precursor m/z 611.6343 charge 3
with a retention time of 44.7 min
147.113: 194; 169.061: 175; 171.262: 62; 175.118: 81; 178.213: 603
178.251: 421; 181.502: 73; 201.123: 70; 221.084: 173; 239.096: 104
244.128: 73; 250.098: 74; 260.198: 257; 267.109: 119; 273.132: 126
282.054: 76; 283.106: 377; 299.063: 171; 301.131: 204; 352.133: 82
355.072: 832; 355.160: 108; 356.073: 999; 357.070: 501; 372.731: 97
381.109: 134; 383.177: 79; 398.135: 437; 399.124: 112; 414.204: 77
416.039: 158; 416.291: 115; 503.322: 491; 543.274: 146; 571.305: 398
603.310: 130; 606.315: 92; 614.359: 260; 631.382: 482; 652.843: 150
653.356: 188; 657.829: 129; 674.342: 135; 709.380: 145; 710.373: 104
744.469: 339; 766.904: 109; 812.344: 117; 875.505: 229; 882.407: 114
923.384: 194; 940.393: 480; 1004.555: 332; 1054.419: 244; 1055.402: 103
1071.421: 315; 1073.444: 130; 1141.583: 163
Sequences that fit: {"EGNDLYHEMIQSGVIK": 0.99}
Molecular formula: C79H125N21O27S
Calculated mass: 1831.8774 Da
Mass error: +2.0 ppm
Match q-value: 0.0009
Protein match: Uncharacterized protein (I4F81_006437, A0ACC3C0N1)
Location: 275-290
Fragment matches:
147.113,y1
169.061,b2-H2O
244.128,internal SGV
260.198,y2
267.109,internal HE
283.106,b3-H2O
301.131,internal YH
372.731,y7^2
398.135,b4-H2O
399.124,b4-NH3
416.291,y4
503.322,y5
571.305,y10^2
614.359,y6-NH3
631.382,y6
652.843,y11^2
709.380,y12^2
744.469,y7
766.904,y13^2
875.505,y8
940.393,b8-H2O
1004.555,y9
1071.421,b9-H2O
1141.583,y10

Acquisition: Sample: Pyropia haitanensis. Conditions of this sample: material: thalli; treatment: hydrated (control). Enzyme used for proteolysis: trypsin. Run on Orbitrap Fusion Lumos, fragmented with HCD.